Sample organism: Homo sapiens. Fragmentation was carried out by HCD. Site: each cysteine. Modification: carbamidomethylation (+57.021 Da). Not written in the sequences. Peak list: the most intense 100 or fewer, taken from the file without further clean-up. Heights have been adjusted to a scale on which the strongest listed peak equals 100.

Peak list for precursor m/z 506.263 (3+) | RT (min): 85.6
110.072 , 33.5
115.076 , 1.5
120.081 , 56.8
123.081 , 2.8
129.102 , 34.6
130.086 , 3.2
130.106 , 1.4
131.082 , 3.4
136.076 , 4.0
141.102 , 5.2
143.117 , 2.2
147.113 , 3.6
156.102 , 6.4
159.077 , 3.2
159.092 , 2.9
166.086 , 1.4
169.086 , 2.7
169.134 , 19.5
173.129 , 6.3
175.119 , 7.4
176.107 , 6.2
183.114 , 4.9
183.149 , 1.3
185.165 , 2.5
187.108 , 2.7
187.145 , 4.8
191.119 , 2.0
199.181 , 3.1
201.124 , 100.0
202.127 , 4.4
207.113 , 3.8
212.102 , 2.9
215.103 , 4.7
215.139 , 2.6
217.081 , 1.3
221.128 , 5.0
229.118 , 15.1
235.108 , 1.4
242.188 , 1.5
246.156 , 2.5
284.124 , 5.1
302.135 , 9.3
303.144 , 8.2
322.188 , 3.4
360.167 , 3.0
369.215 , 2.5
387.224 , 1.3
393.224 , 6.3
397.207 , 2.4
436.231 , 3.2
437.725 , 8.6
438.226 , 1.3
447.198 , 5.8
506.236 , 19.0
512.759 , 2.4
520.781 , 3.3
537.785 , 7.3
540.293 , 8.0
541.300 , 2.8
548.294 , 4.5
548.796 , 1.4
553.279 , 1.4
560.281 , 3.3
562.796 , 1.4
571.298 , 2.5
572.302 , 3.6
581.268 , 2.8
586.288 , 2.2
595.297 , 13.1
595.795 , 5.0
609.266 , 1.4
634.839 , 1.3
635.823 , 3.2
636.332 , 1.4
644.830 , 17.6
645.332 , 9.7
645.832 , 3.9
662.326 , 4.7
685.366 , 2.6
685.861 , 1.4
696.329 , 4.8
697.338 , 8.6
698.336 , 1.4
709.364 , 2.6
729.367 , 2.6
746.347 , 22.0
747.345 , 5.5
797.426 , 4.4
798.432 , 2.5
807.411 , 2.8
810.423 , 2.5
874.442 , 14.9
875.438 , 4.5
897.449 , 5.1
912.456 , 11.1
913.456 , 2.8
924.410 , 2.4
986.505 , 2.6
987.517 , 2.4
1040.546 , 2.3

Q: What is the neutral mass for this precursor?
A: It is 1515.767 Da, since (m/z − 1.00728) × 3 gives that value.

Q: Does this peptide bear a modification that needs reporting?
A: No.

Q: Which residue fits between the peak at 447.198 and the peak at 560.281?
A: The residue mass of leucine or isoleucine (L/I) is 113.084, which matches the gap of 113.083.

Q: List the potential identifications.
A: {"DIVDSIKGELSGHF": 0.90}

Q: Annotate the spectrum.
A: y1+ 166.086, y2+ 303.144, y3+ 360.167, y4+ 447.198, y5+ 560.281, y7+ 746.347, y8+ 874.442, y8++ 437.725, y10++ 537.785, y11++ 595.297, y12++ 644.830, b2+ 229.118, y11-H2O++ 586.288, y12-H2O++ 635.823, a2+ 201.124, VD-CO internal 187.108, VD internal 215.103, IK internal 242.188, VDS-H2O internal 284.124, VDS internal 302.135, imm H 110.072, imm F 120.081, a2+ iso1 202.127, y8++ iso1 438.226, y11++ iso1 595.795, y12++ iso1 645.332, y12++ iso2 645.832, y7+ iso1 747.345, y8+ iso1 875.438

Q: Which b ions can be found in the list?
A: b2.